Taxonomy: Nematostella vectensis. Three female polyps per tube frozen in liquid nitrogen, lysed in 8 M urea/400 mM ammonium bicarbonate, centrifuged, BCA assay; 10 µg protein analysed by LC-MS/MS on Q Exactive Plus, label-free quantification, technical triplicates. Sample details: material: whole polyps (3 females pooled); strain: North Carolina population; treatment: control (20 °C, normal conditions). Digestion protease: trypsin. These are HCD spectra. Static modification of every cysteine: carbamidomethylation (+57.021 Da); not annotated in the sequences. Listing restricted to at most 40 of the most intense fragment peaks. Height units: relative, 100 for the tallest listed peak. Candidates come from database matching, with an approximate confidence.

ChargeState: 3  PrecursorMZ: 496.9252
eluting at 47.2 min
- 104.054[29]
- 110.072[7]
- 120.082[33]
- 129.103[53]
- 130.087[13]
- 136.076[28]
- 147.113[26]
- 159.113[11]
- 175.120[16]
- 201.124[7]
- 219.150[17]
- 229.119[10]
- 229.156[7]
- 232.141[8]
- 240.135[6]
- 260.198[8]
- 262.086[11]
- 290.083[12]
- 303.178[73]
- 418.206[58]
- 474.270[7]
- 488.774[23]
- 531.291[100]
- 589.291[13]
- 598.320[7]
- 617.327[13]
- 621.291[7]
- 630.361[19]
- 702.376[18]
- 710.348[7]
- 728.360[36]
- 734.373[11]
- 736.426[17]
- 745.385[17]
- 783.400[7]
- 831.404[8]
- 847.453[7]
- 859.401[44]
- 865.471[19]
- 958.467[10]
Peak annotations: 175.120 y1; 232.141 y2; 303.178 y3; 418.206 y4; 531.291 y5; 630.361 y6; 598.320 b6; 859.401 b8; 958.467 b9; 831.404 a8; 201.124 int. EV-28; 229.119 int. EV; 262.086 int. NM[Oxidation]; 104.054 immonium M
Sequences that fit:
1. KPGSEVNM[Oxidation]VIDAGR, about even, 60%
2. KP[Oxidation]GSEVNMVIDAGR, about even, 40%
Taxon: Nematostella vectensis
Measured neutral mass: 1487.754 Da